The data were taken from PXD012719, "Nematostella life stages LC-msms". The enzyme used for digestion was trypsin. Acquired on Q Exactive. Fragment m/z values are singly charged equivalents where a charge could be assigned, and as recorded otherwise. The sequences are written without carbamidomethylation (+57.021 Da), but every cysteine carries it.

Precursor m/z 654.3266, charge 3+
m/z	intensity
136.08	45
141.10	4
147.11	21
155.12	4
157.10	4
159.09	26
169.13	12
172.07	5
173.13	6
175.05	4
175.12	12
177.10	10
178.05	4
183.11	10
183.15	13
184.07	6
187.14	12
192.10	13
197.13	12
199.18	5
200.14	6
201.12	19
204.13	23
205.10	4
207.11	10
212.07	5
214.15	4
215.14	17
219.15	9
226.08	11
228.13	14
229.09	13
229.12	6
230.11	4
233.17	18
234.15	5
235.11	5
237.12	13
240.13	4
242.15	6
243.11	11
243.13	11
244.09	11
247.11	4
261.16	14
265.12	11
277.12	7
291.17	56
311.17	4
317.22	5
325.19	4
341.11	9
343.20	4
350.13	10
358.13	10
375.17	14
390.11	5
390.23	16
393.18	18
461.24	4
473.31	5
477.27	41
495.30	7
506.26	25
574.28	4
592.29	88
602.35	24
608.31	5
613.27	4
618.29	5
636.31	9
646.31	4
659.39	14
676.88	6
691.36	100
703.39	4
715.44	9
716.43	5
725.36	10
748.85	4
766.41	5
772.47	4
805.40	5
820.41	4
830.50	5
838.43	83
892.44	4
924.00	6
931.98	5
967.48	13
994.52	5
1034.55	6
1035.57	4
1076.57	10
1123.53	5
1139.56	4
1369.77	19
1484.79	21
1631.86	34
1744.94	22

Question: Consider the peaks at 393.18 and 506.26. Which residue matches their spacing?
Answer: That is a gap of 113.08, so it matches leucine or isoleucine (L/I) (residue mass 113.08).

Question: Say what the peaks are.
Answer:
  136.08 imm. Y
  147.11 y1+
  200.14 int(IN-CO)
  204.13 y2+
  214.15 int(QL-CO)
  226.08 int(NE-H2O)
  228.13 int(IN)
  229.09 int(NN)
  230.11 int(TQ)
  233.17 int(LF-CO)
  237.12 a2+
  242.15 int(QL)
  244.09 int(NE)
  247.11 b2-H2O+
  261.16 int(LF)
  265.12 b2+
  277.12 int(EF)
  291.17 y3+
  325.19 int(TQL-H2O)
  343.20 int(TQL)
  358.13 int(NNE)
  375.17 b3-H2O+
  390.23 y4+
  393.18 b3+
  477.27 y5+
  506.26 b4+
  592.29 y6+
  636.31 b5-NH3+
  646.31 y12-NH3++
  691.36 y7+
  766.41 b6+
  820.41 y8-H2O+
  838.43 y8+
  1123.53 b9+

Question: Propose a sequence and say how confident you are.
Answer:
1. YTQLFINNEFVDSVSGK (0.99)

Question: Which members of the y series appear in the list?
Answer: y1, y2, y3, y4, y5, y6, y7 and y8.

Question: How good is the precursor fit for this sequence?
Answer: Compared with the calculated m/z (654.3265), the error amounts to +0.1 ppm.

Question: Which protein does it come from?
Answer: Aldehyde dehydrogenase domain-containing protein (NEMVEDRAFT_v1g245626, A7SJA5), residues 8 to 24.

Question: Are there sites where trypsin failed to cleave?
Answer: Zero.